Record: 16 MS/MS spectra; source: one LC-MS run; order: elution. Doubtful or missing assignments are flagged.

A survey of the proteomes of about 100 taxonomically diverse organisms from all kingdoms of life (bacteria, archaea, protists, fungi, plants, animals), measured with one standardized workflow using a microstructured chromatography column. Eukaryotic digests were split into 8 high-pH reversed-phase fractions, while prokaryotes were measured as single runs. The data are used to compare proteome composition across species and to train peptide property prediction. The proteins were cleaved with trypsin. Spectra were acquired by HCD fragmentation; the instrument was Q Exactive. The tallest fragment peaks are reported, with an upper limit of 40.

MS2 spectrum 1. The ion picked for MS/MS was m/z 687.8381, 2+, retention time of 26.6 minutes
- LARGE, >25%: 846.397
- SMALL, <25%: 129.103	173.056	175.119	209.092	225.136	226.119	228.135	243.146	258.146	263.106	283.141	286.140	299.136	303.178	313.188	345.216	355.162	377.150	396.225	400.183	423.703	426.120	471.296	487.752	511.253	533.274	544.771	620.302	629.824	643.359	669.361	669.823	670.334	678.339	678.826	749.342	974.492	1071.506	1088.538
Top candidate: DGLNKPESTEQR isolated at M+1 (very high)
Neutral mass: 1373.662 Da (M+1 peak)
Marked peaks: 175.12 y1, 303.18 y2, 533.27 y4, 620.30 y5, 749.34 y6, 846.40 y7, 423.70 y7²⁺, 974.49 y8, 487.75 y8²⁺, 1088.54 y9, 544.77 y9²⁺, 629.82 y11²⁺, 173.06 b2, 286.14 b3, 400.18 b4, 1071.51 b10, 511.25 b5-NH3, 258.15 a3, 678.34 prec-H2O²⁺, 678.83 prec-NH3²⁺, 228.14 internal LN, 243.15 internal NK

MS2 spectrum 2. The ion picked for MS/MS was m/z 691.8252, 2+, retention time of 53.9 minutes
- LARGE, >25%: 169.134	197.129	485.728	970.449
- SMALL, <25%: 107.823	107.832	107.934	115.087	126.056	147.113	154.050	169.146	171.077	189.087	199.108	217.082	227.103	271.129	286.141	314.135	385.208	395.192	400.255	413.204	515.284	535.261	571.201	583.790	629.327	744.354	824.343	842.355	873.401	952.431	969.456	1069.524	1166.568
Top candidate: SEPVPEN[+0.9840]NDGPVK (high)
Precursor error: -0.2 ppm; Neutral mass: 1381.636 Da
Marked peaks: 147.11 y1, 400.26 y4, 515.28 y5, 629.33 y6, 744.35 y7, 873.40 y8, 970.45 y9, 485.73 y9²⁺, 1069.52 y10, 535.26 y10²⁺, 1166.57 y11, 583.79 y11²⁺, 217.08 b2, 314.14 b3, 413.20 b4, 952.43 y9-H2O, 395.19 b4-H2O, 189.09 a2, 286.14 a3, 385.21 a4, 169.13 internal PV-CO, 197.13 internal PV, 199.11 internal EP-CO, 227.10 internal EP, 571.20 internal PEN[+0.9840]ND

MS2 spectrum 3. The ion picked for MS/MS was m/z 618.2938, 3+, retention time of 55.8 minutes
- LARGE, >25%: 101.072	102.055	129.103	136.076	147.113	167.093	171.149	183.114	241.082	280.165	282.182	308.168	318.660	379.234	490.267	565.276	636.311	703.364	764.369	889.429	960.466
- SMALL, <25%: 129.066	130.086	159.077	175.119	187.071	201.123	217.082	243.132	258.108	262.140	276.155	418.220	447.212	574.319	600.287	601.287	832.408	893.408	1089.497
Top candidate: H[+57.0215]LQEAQEAGEEANIEK (low); else [+57.0215]-HLQEAQEAGEEANIEK (very low)
The peaks do not settle the modification site.
Neutral mass: 1851.860 Da
Marked peaks, assuming the first: 147.11 y1, 276.16 y2, 574.32 y5, 703.36 y6, 832.41 y7, 889.43 y8, 960.47 y9, 1089.50 y10, 565.28 b4, 636.31 b5, 318.66 b5²⁺, 764.37 b6, 893.41 b7, 447.21 b7²⁺, 129.10 y1-H2O, 130.09 y1-NH3, 600.29 y11-H2O²⁺, 418.22 b3-H2O, 167.09 a1, 129.07 internal AG, 159.08 internal GE-CO, 187.07 internal GE, 243.13 internal IE, 258.11 internal QE, 101.07 immonium Q, 102.06 immonium E

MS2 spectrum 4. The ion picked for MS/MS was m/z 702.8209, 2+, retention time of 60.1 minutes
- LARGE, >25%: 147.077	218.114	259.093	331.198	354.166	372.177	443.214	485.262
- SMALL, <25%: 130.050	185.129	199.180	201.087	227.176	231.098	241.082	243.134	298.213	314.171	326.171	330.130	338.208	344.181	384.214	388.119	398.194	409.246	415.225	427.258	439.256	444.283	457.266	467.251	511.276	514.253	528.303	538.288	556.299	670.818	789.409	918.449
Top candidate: none found
Neutral mass: 1403.627 Da

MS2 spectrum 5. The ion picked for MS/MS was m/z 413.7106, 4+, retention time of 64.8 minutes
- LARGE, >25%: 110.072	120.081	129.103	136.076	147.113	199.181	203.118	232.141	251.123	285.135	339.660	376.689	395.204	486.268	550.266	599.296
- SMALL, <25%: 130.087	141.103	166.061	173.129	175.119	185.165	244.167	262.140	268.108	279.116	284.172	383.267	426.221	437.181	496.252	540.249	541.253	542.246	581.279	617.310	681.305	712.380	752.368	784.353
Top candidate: KNISH[+57.0215]DVFGTTYGR (very low); else K[+57.0215]NISHDVFGTTYGR (very low)
The peaks do not settle the modification site.
Neutral mass: 1650.813 Da
Marked peaks, assuming the first: 175.12 y1, 232.14 y2, 395.20 y3, 496.25 y4, 752.37 b6, 376.69 b6²⁺, 426.22 b7²⁺, 110.07 immonium H, 120.08 immonium F, 136.08 immonium Y

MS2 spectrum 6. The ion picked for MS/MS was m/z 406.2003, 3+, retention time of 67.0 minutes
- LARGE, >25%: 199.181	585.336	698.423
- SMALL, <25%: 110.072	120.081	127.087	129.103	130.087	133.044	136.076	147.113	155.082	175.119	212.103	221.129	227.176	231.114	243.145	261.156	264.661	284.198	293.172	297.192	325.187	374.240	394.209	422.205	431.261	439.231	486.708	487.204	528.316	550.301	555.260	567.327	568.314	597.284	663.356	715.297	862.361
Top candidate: LLQFC[+57.0215]ENHR (very high)
Precursor error: -2.3 ppm; Neutral mass: 1215.579 Da
Marked peaks: 175.12 y1, 555.26 y4, 715.30 y5, 862.36 y6, 227.18 b2, 486.71 y7-H2O²⁺, 487.20 y7-NH3²⁺, 199.18 a2, 110.07 immonium H, 120.08 immonium F, 133.04 immonium C(cam)

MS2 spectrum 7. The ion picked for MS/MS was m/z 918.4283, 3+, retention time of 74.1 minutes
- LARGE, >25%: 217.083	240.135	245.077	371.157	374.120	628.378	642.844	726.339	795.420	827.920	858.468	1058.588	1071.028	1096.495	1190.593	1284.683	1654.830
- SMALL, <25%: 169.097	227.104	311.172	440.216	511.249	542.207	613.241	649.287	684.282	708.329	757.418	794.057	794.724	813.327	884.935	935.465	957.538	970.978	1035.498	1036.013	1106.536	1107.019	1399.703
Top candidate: DEEPAAAEATNPSADPETVTEPQAK[+57.0215]K (moderate); else DEEPAAAEATNPSADPETVTEPQAKK[+57.0215] (very low)
The peaks do not settle the modification site.
Neutral mass: 2752.263 Da
Marked peaks, assuming the first: 628.38 y5, 757.42 y6, 858.47 y7, 957.54 y8, 1058.59 y9, 1284.68 y11, 642.84 y11²⁺, 1399.70 y12, 1654.83 y15, 827.92 y15²⁺, 884.94 y16²⁺, 935.47 y17²⁺, 970.98 y18²⁺, 1035.50 y19²⁺, 1071.03 y20²⁺, 1106.54 y21²⁺, 1190.59 y23²⁺, 794.06 y23³⁺, 245.08 b2, 374.12 b3, 542.21 b5, 613.24 b6, 684.28 b7, 813.33 b8, 217.08 a2, 169.10 internal PA, 227.10 internal EP, 240.14 internal PAA, 311.17 internal PAAA, 371.16 internal PSAD, 440.22 internal PAAAE, 511.25 internal PAAAEA

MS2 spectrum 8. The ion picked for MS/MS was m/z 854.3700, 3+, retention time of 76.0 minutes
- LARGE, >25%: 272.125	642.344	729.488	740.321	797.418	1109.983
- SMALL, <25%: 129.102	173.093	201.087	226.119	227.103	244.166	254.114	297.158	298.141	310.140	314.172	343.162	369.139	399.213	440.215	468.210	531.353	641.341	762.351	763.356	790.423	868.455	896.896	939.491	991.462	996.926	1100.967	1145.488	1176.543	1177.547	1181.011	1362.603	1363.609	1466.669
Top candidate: EAAAPEAEAETEAGEQAAPGPEAAGAK and a calcium ion in place of two protons (+37.947 Da), position not fixed by the fragments (low)
Neutral mass: 2560.088 Da
Marked peaks: 797.42 y9, 399.21 y9²⁺, 868.46 y10, 939.49 y11, 1362.60 y15, 896.90 y19²⁺, 996.93 y21²⁺, 1109.98 y23²⁺, 1145.49 y24²⁺, 1181.01 y25²⁺, 201.09 b2, 272.13 b3, 343.16 b4, 440.22 b5, 129.10 y1-H2O, 1100.97 y23-H2O²⁺, 254.11 b3-H2O, 173.09 a2, 226.12 internal APG, 227.10 internal PE, 297.16 internal AAPG, 298.14 internal APE, 1363.61 y15 isotope

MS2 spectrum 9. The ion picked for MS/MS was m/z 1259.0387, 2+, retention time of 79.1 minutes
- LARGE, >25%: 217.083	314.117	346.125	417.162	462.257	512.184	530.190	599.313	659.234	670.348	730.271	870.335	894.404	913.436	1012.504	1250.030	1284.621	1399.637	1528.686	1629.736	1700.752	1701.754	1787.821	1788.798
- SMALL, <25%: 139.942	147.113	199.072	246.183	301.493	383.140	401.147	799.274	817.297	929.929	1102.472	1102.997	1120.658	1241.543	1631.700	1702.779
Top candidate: C[+39.9949]AVSEEASATEDGSQVNEAHSEVK (moderate)
Neutral mass: 2516.063 Da
Marked peaks: 147.11 y1, 246.18 y2, 462.26 y4, 599.31 y5, 670.35 y6, 913.44 y8, 1012.50 y9, 1284.62 y12, 1399.64 y13, 1528.69 y14, 1629.74 y15, 1700.75 y16, 1787.82 y17, 894.40 y17²⁺, 929.93 y18²⁺, 1102.47 y21²⁺, 314.12 b3, 401.15 b4, 530.19 b5, 659.23 b6, 730.27 b7, 817.30 b8, 383.14 b4-H2O, 512.18 b5-H2O, 870.34 b9-H2O, 1250.03 prec-H2O²⁺, 199.07 internal SE-H2O, 217.08 internal SE, 346.13 internal SEE, 417.16 internal SEEA, 1701.75 y16 isotope

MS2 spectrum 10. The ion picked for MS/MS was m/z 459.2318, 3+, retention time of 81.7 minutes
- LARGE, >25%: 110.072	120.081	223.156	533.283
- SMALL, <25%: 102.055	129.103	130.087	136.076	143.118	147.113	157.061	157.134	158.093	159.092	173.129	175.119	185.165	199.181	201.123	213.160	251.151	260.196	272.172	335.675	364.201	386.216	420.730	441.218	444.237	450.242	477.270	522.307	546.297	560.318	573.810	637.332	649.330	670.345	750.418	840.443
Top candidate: D[-18.0106]STHLGLHFNPR (low); else DST[-18.0106]HLGLHFNPR (very low); else DS[-18.0106]THLGLHFNPR (very low)
The peaks do not settle the modification site.
Neutral mass: 1374.674 Da
Marked peaks, assuming the first: 175.12 y1, 272.17 y2, 386.22 y3, 533.28 y4, 670.35 y5, 335.68 y5²⁺, 840.44 y7, 420.73 y7²⁺, 477.27 y8²⁺, 364.20 y9³⁺, 158.09 y1-NH3, 157.06 a2, 223.16 internal HL-CO, 251.15 internal HL, 110.07 immonium H, 120.08 immonium F

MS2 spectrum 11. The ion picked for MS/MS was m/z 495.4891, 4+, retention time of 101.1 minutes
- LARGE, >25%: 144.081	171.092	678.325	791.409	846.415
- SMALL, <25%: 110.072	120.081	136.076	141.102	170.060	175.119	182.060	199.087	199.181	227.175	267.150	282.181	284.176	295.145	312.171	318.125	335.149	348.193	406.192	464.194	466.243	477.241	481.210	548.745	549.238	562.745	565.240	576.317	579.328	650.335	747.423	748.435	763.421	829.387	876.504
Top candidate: VSEAHEHNGYLYLGSFR (high)
Precursor error: -3.0 ppm; Neutral mass: 1977.927 Da
Marked peaks: 175.12 y1, 466.24 y4, 579.33 y5, 481.21 b9²⁺, 562.75 b10²⁺, 829.39 b15²⁺, 110.07 immonium H, 120.08 immonium F, 136.08 immonium Y

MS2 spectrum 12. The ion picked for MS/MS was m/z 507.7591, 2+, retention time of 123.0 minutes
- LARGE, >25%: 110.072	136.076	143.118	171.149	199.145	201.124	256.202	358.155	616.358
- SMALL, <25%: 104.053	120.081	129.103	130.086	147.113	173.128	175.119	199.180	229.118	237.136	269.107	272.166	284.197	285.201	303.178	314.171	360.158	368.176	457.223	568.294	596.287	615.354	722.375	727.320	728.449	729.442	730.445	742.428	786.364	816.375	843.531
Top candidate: VVDLMVHMA (high)
Precursor error: -0.2 ppm; Neutral mass: 1013.504 Da
Marked peaks: 358.16 y3, 457.22 y4, 229.12 y4²⁺, 816.38 y7, 199.15 b2, 314.17 b3, 171.15 a2, 360.16 internal DLM, 368.18 internal MVH, 104.05 immonium M, 110.07 immonium H

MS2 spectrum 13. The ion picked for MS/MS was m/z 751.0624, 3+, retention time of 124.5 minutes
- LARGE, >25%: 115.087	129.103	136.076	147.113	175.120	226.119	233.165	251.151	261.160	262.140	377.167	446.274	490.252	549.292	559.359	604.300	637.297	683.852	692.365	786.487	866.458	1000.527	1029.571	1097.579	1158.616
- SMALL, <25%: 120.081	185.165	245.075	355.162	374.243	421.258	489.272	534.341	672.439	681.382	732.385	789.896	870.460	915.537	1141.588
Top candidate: LHGIIM[+15.9949]ANPQENENLIATVR isolated at M+2 (very high)
Neutral mass: 2250.165 Da (M+2 peak)
Marked peaks: 175.12 y1, 446.27 y4, 559.36 y5, 672.44 y6, 786.49 y7, 915.54 y8, 1029.57 y9, 1158.62 y10, 692.37 y12²⁺, 251.15 b2, 421.26 b4, 534.34 b5, 681.38 b6, 866.46 b8, 1141.59 y10-NH3, 683.85 y12-NH3²⁺, 355.16 internal PQE

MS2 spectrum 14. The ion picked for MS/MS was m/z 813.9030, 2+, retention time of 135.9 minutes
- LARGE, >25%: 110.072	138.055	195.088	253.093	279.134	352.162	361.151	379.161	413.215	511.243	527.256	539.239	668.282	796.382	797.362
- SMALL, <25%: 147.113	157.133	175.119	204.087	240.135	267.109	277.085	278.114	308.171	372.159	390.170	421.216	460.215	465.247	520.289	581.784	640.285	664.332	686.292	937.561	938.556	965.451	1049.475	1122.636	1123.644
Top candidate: DHVLLFNDAHVLM[+15.9949]S (very low)
Neutral mass: 1625.791 Da
Marked peaks: 1049.48 y9, 253.09 b2, 352.16 b3, 465.25 b4, 581.78 b10²⁺, 110.07 immonium H

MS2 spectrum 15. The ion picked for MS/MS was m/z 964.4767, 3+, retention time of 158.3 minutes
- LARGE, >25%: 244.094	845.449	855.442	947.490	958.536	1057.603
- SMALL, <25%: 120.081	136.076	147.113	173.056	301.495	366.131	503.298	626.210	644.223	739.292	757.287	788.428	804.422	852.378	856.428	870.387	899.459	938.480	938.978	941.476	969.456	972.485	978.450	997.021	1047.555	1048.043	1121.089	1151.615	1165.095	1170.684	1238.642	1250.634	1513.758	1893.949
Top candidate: N[+0.9840]GAFGNSFTVPSPVSTSSPIHSVDGASLR isolated at M+2 (high)
Neutral mass: 2890.408 Da (M+2 peak)
Marked peaks: 503.30 y5, 804.42 y8, 941.48 y9, 1151.62 y11, 1238.64 y12, 1513.76 y15, 855.44 y17²⁺, 1893.95 y19, 947.49 y19²⁺, 997.02 y20²⁺, 1047.56 y21²⁺, 1121.09 y22²⁺, 173.06 b2, 244.09 b3, 938.48 y19-H2O²⁺, 938.98 y19-NH3²⁺, 978.45 b10-H2O, 120.08 immonium F

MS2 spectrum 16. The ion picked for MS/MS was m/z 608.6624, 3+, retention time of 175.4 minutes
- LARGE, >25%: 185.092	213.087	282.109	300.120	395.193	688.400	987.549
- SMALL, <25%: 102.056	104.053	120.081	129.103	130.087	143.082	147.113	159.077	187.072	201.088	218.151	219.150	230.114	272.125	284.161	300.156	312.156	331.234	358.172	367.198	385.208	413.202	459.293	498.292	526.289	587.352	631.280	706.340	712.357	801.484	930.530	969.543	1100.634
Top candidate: [+26.0157]-DAVPDSLLGELTQQLAK (high)
Precursor error: -1.2 ppm; Neutral mass: 1822.965 Da
Marked peaks: 147.11 y1, 218.15 y2, 331.23 y3, 459.29 y4, 587.35 y5, 688.40 y6, 801.48 y7, 930.53 y8, 987.55 y9, 1100.63 y10, 213.09 b2, 312.16 b3, 129.10 y1-H2O, 130.09 y1-NH3, 969.54 y9-H2O, 706.34 b7-H2O, 185.09 a2, 284.16 a3, 159.08 internal GE-CO, 187.07 internal GE, 230.11 internal TQ, 282.11 internal PDS-H2O, 300.12 internal PDS, 300.16 internal LGE, 358.17 internal TQQ, 413.20 internal PDSL, 526.29 internal PDSLL, 102.06 immonium E